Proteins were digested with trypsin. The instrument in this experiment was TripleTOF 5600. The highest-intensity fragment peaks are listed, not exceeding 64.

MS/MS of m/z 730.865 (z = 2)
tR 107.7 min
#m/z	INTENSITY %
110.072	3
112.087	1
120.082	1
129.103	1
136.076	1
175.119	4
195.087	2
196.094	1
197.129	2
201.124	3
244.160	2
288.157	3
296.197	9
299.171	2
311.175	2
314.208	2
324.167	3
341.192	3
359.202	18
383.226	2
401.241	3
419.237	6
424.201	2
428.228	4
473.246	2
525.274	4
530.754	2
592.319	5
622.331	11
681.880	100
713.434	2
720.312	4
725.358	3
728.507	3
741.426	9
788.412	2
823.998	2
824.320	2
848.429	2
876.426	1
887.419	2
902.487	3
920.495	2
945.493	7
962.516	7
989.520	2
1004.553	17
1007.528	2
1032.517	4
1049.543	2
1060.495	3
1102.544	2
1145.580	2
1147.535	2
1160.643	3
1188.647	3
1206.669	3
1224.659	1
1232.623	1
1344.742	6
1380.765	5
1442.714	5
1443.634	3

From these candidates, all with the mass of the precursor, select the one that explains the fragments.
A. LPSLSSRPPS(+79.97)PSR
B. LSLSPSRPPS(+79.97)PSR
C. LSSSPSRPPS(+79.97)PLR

Best fit: B

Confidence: near certain, 99%
Ion assignments:
681.880,precursor-H3PO4^2+
359.202,y3
1004.553,b10-H3PO4
622.331,y6-H3PO4
296.197,b3-H2O
741.426,b7
962.516,y9-H3PO4
175.119,y1
525.274,y5-H3PO4
720.312,y6
428.228,y4-H3PO4
1060.495,y9
201.124,b2
341.192,y3-H2O
288.157,internal SLS
1188.647,b12-H3PO4
401.241,b4
314.208,b3
713.434,a7
383.226,b4-H2O
530.754,y9^2+
1102.544,b10
1049.543,y10-H3PO4
1147.535,y10
876.426,y7
112.087,imm(R-NH3)